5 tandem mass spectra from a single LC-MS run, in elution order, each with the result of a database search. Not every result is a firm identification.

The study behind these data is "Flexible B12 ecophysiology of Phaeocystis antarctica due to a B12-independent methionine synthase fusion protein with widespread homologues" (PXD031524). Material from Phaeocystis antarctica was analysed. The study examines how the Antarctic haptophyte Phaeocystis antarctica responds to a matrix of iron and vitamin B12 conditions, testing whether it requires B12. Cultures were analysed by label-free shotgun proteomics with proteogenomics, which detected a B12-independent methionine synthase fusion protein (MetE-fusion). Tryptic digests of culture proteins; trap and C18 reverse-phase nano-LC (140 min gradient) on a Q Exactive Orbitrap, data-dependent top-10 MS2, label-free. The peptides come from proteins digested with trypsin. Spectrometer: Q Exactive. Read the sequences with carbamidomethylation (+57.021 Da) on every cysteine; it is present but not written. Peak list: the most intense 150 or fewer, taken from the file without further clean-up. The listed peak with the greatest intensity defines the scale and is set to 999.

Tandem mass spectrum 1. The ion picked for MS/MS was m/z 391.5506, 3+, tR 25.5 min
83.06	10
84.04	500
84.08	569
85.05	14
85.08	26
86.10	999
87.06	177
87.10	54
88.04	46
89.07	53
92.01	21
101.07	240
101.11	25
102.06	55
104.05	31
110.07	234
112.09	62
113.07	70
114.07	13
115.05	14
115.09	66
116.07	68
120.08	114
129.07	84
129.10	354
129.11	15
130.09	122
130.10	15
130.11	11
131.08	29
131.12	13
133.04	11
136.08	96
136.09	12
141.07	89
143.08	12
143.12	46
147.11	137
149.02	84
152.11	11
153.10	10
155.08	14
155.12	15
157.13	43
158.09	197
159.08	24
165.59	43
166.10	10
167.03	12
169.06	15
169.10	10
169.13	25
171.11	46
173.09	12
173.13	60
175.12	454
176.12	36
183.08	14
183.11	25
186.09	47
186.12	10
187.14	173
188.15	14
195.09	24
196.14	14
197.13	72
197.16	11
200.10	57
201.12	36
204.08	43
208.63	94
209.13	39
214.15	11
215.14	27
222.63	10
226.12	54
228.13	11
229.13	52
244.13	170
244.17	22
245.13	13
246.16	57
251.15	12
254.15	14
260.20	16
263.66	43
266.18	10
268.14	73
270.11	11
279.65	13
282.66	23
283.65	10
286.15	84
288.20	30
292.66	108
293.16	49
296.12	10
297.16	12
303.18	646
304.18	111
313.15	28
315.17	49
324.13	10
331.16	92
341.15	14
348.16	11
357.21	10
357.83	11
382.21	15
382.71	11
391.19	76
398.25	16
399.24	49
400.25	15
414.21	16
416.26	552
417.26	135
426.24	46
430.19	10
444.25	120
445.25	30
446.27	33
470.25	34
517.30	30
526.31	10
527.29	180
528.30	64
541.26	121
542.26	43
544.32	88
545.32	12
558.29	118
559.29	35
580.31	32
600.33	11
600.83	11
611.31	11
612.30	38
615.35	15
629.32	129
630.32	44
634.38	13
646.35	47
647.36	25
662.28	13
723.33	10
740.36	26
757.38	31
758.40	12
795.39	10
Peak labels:
* 175.12 = y1 +R
* 246.16 = y2 +A
* 303.18 = y3 +G
* 544.32 = y6 +VAA
* 615.35 = y7 +A
* 173.09 = b2 +TA
* 558.29 = b6
* 629.32 = b7 +A
* 158.09 = y1-NH3
* 229.13 = y2-NH3
* 286.15 = y3-NH3
* 527.29 = y6-NH3
* 155.08 = b2-H2O
* 270.11 = b3-NH3
* 541.26 = b6-NH3
* 611.31 = b7-H2O
* 612.30 = b7-NH3
* 200.10 = int AAG
* 297.16 = int NSL-H2O
* 315.17 = int NSL
* 86.10 = imm(L/I)
* 87.06 = imm(N)
* 112.09 = imm(R-NH3)
* 129.11 = imm(R)
* 87.10 = imm(L/I) 13C
* 176.12 = y1 13C
* 304.18 = y3 13C
* 528.30 = y6-NH3 13C
* 542.26 = b6-NH3 13C
* 545.32 = y6 13C
* 559.29 = b6 13C
* 630.32 = b7 13C
Candidates:
  TANSLAAVAAGAR	weak

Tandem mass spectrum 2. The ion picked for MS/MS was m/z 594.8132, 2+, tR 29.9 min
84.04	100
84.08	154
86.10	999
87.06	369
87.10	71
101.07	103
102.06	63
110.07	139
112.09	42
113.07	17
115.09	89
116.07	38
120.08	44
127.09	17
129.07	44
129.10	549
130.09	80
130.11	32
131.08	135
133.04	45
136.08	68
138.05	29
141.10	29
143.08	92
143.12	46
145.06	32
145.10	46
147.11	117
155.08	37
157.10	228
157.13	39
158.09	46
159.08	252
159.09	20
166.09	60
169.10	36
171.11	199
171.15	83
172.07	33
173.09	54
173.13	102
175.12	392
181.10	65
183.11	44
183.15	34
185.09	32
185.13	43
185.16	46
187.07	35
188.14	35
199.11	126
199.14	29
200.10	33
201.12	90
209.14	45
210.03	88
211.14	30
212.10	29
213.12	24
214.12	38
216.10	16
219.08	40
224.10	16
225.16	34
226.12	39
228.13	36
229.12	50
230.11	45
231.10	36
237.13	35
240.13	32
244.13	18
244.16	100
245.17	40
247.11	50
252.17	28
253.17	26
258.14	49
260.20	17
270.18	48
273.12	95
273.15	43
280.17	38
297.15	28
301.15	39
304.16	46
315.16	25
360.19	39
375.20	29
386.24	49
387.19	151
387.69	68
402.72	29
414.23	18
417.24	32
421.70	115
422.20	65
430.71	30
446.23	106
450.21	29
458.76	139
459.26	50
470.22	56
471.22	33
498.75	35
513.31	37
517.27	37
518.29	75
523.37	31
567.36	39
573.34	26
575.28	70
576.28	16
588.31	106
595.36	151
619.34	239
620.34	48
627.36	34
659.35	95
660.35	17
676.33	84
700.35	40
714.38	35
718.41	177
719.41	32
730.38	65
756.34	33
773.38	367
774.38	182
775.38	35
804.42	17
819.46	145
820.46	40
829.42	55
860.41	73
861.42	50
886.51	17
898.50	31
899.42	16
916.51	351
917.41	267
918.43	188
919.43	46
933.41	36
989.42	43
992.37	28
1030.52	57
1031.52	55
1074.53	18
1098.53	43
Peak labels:
* 175.12 = y1 +R
* 304.16 = y2 +E
* 375.20 = y3 +A
* 446.23 = y4 +A
* 575.28 = y5 +E
* 676.33 = y6 +T
* 773.38 = y7 +P
* 387.19 = y7^2
* 860.41 = y8 +S
* 430.71 = y8^2
* 1030.52 = y10 +LG
* 157.10 = b2 +GV
* 270.18 = b3 +L
* 414.23 = b5 +GS
* 158.09 = y1-NH3
* 421.70 = y8-H2O^2
* 899.42 = y9-H2O
* 450.21 = y9-H2O^2
* 252.17 = b3-H2O
* 129.10 = a2
* 386.24 = a5
* 240.13 = int LGS-H2O
* 258.14 = int LGS
* 470.22 = int PTEAA
* 84.04 = imm(E-H2O)
* 86.10 = imm(L/I)
* 102.06 = imm(E)
* 112.09 = imm(R-NH3)
* 87.10 = imm(L/I) 13C
* 130.11 = a2 13C
* 387.69 = y7^2 13C
* 422.20 = y8-H2O^2 13C
* 471.22 = int PTEAA 13C
* 576.28 = y5 13C
* 774.38 = y7 13C
* 775.38 = y7 13C2
* 861.42 = y8 13C
* 1031.52 = y10 13C
Candidates:
  GVLGSPTEAAER picked at isotope +2	very strong
Molecular formula: C49H83N15O19
Monoisotopic mass: 1185.5990 Da
Taxon: Phaeocystis antarctica

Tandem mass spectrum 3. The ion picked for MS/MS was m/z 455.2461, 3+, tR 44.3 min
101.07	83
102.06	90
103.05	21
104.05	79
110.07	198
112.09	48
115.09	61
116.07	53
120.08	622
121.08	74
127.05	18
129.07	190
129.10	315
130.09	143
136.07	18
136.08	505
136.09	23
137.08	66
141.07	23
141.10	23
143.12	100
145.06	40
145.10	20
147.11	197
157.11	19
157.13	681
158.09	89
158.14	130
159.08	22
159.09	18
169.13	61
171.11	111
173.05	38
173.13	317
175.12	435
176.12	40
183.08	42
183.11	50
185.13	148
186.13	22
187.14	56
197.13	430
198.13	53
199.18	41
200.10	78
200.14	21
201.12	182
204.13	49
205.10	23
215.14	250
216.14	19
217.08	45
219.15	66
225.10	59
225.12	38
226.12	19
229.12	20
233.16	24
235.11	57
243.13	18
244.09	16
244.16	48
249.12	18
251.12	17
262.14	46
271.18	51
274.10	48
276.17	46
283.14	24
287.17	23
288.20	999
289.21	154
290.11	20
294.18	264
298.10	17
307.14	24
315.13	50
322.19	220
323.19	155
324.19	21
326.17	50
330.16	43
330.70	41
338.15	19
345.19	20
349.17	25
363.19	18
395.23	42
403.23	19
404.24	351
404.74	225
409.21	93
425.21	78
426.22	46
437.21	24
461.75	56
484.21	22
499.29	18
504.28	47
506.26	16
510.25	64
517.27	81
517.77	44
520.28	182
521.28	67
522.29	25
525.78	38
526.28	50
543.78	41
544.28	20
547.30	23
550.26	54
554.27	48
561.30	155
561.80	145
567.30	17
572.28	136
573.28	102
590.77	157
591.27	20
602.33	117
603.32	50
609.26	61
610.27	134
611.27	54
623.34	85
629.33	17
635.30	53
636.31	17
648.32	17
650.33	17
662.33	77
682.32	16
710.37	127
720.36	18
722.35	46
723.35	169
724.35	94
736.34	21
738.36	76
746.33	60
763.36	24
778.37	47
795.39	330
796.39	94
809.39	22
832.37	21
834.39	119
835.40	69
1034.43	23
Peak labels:
* 175.12 = y1 +R
* 288.20 = y2 +L
* 403.23 = y3 +D
* 504.28 = y4 +T
* 330.70 = y5^2 +K(+28.03)
* 404.24 = y6^2 +F
* 461.75 = y7^2 +D
* 525.78 = y8^2 +Q
* 561.30 = y9^2 +A
* 243.13 = b2 +EI
* 157.11 = y1-H2O
* 158.09 = y1-NH3
* 271.18 = y2-NH3
* 517.27 = y8-NH3^2
* 225.12 = b2-H2O
* 102.06 = a1
* 215.14 = a2
* 315.13 = int AQD
* 330.16 = int TDL
* 520.28 = int DFK(+28.03)T
* 101.07 = imm(Q)
* 112.09 = imm(R-NH3)
* 120.08 = imm(F)
* 121.08 = imm(F) 13C
* 176.12 = y1 13C
* 216.14 = a2 13C
* 289.21 = y2 13C
* 404.74 = y6^2 13C
* 517.77 = y8-NH3^2 13C
* 521.28 = int DFK(+28.03)T 13C
* 522.29 = int DFK(+28.03)T 13C2
* 561.80 = y9^2 13C
Candidates:
  EIAQDFK(+28.03)TDLR	strong
Molecular formula: C60H98N16O20
Monoisotopic mass: 1362.7143 Da
Taxon: Phaeocystis antarctica

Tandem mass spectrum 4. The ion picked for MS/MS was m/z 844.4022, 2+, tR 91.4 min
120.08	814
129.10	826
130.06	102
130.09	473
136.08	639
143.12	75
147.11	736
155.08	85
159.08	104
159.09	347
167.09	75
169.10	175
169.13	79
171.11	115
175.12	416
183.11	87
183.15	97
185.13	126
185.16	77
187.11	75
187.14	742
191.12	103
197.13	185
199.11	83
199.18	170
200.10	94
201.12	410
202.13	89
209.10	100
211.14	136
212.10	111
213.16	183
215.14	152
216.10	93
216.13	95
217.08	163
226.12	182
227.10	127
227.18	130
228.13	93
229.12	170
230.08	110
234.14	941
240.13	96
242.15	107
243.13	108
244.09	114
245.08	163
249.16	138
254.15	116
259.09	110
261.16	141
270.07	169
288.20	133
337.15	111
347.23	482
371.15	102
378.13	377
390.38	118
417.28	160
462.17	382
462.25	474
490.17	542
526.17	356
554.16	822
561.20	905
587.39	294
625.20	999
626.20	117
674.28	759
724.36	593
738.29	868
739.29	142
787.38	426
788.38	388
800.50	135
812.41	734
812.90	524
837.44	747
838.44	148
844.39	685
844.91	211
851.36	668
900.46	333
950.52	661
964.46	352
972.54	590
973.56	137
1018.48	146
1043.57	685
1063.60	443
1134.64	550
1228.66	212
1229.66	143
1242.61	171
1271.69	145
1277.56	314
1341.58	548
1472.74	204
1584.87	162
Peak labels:
* 147.11 = y1 +K
* 234.14 = y2 +S
* 347.23 = y3 +L
* 462.25 = y4 +D
* 724.36 = y6 +FD
* 837.44 = y7 +I
* 950.52 = y8 +I
* 1063.60 = y9 +L
* 1134.64 = y10 +A
* 1271.69 = y11 +H
* 270.07 = b3 +DN(-17.03)G
* 554.16 = b5 +M(+15.99)H
* 625.20 = b6 +A
* 738.29 = b7 +L
* 851.36 = b8 +I
* 964.46 = b9 +I
* 1341.58 = b12 +FDD
* 129.10 = y1-H2O
* 130.09 = y1-NH3
* 216.13 = y2-H2O
* 490.17 = b5-CH4SO
* 561.20 = b6-CH4SO
* 674.28 = b7-CH4SO
* 787.38 = b8-CH4SO
* 900.46 = b9-CH4SO
* 526.17 = a5
* 812.41 = p-CH4SO^2
* 183.11 = int LS-H2O
* 185.13 = int AL
* 199.18 = int LI-CO
* 201.12 = int LS
* 209.10 = int HA
* 227.18 = int LI
* 229.12 = int DL
* 261.16 = int IF
* 378.13 = int FDD
* 120.08 = imm(F)
* 202.13 = int LS 13C
* 626.20 = b6 13C
* 739.29 = b7 13C
* 788.38 = b8-CH4SO 13C
* 838.44 = y7 13C
Candidates:
  DN(-17.03)GM(+15.99)HALIIFDDLSK	weak

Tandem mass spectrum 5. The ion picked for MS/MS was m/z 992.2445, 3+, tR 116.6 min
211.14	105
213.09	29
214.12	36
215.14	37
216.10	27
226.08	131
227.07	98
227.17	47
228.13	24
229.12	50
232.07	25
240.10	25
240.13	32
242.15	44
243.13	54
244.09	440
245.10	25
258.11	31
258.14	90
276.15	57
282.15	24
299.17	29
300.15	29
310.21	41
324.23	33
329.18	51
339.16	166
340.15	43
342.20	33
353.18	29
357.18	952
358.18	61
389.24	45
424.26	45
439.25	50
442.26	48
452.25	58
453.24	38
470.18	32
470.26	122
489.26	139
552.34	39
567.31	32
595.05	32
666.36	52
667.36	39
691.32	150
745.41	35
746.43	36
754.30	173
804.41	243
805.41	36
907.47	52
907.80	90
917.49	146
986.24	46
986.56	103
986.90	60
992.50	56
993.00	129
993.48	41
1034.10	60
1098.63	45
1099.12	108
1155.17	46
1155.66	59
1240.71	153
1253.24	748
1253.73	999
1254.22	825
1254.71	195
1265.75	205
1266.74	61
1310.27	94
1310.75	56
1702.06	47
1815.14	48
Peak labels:
* 276.15 = y2 +EK
* 489.26 = y4 +NV
* 691.32 = y6 +SD
* 804.41 = y7 +I
* 917.49 = y8 +I
* 1240.71 = y11 +PLL
* 1034.10 = y18^2
* 1098.63 = y19^2 +E
* 1155.17 = y20^2 +L
* 1253.24 = y22^2 +PV
* 244.09 = b2 +QD
* 357.18 = b3 +L
* 470.26 = b4 +L
* 567.31 = b5 +P
* 258.14 = y2-H2O
* 226.08 = b2-H2O
* 227.07 = b2-NH3
* 339.16 = b3-H2O
* 340.15 = b3-NH3
* 452.25 = b4-H2O
* 216.10 = a2
* 329.18 = a3
* 442.26 = a4
* 986.24 = p-H2O^3
* 986.56 = p-NH3^3
* 211.14 = int LP
* 214.12 = int NV
* 215.14 = int LE-CO
* 227.17 = int LL
* 229.12 = int DL
* 243.13 = int LE
* 310.21 = int LPV
* 324.23 = int LLP
* 342.20 = int DLL
* 439.25 = int DLLP
* 453.24 = int NQPL
* 552.34 = int PVLEL
* 245.10 = b2 13C
* 358.18 = b3 13C
* 805.41 = y7 13C
* 1099.12 = y19^2 13C
* 1155.66 = y20^2 13C
* 1253.73 = y22^2 13C
* 1254.22 = y22^2 13C2
Candidates:
  QDLLPVLELVTK(+42.05)TNQPLLIISDNVEK	moderate